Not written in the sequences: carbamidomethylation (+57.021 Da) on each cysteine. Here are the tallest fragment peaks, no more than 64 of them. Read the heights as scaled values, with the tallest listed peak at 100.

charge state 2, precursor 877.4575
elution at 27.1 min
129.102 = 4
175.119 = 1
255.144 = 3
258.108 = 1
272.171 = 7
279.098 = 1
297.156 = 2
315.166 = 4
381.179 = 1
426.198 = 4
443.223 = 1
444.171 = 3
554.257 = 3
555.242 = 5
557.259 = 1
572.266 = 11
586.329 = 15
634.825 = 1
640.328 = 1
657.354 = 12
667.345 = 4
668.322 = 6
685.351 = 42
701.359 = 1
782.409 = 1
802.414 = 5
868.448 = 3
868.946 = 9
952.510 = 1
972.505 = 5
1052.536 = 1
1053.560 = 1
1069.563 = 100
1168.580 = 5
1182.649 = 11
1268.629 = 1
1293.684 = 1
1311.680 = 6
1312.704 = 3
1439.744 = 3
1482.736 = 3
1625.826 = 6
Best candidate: KGEQEIPGLTDNTVPR (prob. 99%)
Precursor mass error: -0.1 ppm
Explained intensity: 95%
Protein: 40S ribosomal protein S6 (NEZAVI_LOCUS6575, A0A9P0MML2)
Peak assignments:
ion	m/z
y1	175.119
y2-NH3	255.144
internal EQ	258.108
y2	272.171
b3-H2O	297.156
b3	315.166
b4-NH3	426.198
b4	443.223
internal GEQE	444.171
b5-H2O	554.257
b5-NH3	555.242
b5	572.266
y5	586.329
a6	657.354
b6-H2O	667.345
b6-NH3	668.322
b6	685.351
y6	701.359
b7	782.409
y7	802.414
precursor-H2O²⁺	868.448
precursor-NH3²⁺	868.946
b9	952.510
y9	972.505
y10-NH3	1052.536
b10	1053.560
y10	1069.563
b11	1168.580
y11	1182.649
y12-H2O	1293.684
y12	1311.680
y13	1439.744
b14	1482.736
y15	1625.826

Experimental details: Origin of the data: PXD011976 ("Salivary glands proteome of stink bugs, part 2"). Material from Nezara viridula was analysed. Experimental condition: material: salivary glands; sex and stage: mature female; extract: soluble protein extract, trypsin digest. The protease here was trypsin. What were the spectra measured on? Q Exactive Plus.